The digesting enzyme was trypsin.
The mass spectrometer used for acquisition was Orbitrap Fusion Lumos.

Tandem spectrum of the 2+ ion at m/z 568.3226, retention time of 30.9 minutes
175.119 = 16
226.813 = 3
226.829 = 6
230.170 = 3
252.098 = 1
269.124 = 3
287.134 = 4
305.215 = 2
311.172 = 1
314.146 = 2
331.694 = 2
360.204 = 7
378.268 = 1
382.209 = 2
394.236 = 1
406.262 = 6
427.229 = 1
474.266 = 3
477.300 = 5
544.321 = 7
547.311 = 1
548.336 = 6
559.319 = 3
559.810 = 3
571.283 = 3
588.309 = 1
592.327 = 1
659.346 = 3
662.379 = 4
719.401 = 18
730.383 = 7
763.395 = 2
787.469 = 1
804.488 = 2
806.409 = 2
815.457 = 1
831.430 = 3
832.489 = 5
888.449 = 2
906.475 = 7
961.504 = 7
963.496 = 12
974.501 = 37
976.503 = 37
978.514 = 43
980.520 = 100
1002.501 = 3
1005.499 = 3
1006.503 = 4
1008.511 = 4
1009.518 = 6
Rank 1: [TMTpro]-TAANGIER [80%]; [TMTpro]-TAANGLER [20%]
Precursor neutral mass: 1134.631 Da
Explained peaks (best match): y1 175.12, y2-NH3 287.13, intact tag 305.22, internal AANG 314.15, a1 378.27, b1 406.26, y4 474.27, b2 477.30, b3 548.34, precursor-H2O^2 559.32, precursor-NH3^2 559.81, y5-NH3 571.28, y5 588.31, y6 659.35, b4 662.38, b5 719.40, y7 730.38, a6 804.49, b6-NH3 815.46, b6 832.49